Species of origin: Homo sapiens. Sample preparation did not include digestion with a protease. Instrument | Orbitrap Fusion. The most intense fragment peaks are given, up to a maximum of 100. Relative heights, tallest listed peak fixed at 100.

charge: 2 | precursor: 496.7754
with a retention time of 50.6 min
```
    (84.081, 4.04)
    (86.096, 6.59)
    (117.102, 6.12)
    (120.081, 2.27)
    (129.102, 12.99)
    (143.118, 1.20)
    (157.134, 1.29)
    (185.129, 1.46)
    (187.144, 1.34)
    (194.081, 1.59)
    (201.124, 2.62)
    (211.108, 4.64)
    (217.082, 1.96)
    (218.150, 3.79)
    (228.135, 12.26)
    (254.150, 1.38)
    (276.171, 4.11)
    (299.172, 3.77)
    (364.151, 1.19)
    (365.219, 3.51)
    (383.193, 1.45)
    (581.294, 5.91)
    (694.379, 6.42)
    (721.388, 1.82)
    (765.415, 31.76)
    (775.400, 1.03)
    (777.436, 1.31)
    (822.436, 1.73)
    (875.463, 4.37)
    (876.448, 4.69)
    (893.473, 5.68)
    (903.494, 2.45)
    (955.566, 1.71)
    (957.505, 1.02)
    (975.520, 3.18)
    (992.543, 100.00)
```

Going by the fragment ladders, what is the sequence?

A neutral mass of 991.536 Da follows from the precursor at m/z 496.7754 with charge 2+.

y series from the C-terminal end, starting value H2O + H+ (19.018):
y2 218.150: +199.132 = a mass that would fit A + K
y3 365.219: +147.069 = F
y5 581.294: +216.075 = a mass that would fit C + L/I, or D + T, or E + S
y6 694.379: +113.085 = L/I
y7 765.415: +71.036 = A
y8 893.473: +128.058 = Q
What is left from the last y ion to MH+: 99.07 = V

The b series goes from the N-terminus, and its starting value is a proton (1.007):
b2 228.135: +227.128 = a mass that would fit A + R, or L/I + N, or Q + V
b3 299.172: +71.037 = A
b? 775.400: +476.228 = a gap of unknown composition
b? 903.494: +128.094 = K
How far from the last b ion to MH+ minus water? 71.04 = A

Reading, N- to C-terminus: VQAL{216.075}FKA (unresolved stretches are given as masses). L = Leu or Ile.

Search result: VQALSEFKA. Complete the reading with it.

SE accounts for the 216.075 gap (calc. 216.075).
Calculated mass 991.534 Da; observed 991.536 Da.

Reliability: very high
Identified fragments: {"precursor": 992.543, "y7": 765.415, "b2": 228.135, "L/I immonium": 86.096, "y6": 694.379, "y5": 581.294, "y8": 893.473, "y8-NH3": 876.448, "b2-NH3": 211.108, "y8-H2O": 875.463, "internal FK": 276.171, "K-NH3 immonium": 84.081, "y2": 218.150, "b3": 299.172, "y3": 365.219, "y2-NH3": 201.124, "b8": 903.494, "F immonium": 120.081, "internal SE": 217.082, "internal AL": 185.129, "internal AL-CO": 157.134, "internal SEF": 364.151, "b7": 775.400}